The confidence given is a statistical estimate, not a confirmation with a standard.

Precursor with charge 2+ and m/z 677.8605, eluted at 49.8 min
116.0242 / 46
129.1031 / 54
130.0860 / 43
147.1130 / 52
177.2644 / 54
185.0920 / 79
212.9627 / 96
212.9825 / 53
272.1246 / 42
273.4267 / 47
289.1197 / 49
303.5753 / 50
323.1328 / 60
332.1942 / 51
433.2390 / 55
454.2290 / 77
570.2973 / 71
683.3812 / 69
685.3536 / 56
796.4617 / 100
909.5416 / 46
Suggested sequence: [+42.0106]-AASC[+71.0371]ILLHTGQK
Assignment confidence: 99%
Alternatives: none
PTMs: acetylation on the N-terminus and propionamide on C4
Theoretical neutral mass: 1353.7075 Da
Matched intensity: 53%
Taxon: Bos taurus
Measured neutral mass: 1353.706 Da
Order taken from the database: A1-A2, G10-Q11
Peak labels: 129.1031 (y1-H2O), 130.0860 (y1-NH3), 147.1130 (y1), 185.0920 (b2), 272.1246 (b3), 332.1942 (y3), 433.2390 (y4), 570.2973 (y5), 683.3812 (y6), 796.4617 (y7), 909.5416 (y8)

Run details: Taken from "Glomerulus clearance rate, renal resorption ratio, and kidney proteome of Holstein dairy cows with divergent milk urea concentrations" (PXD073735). Source species: Bos taurus. Recorded for this sample: strain: German Holstein; material: kidney cortex and medulla; medium: total mixed ration, 15% crude protein. Enzymatic digestion was performed using trypsin. Instrument: Q Exactive HF.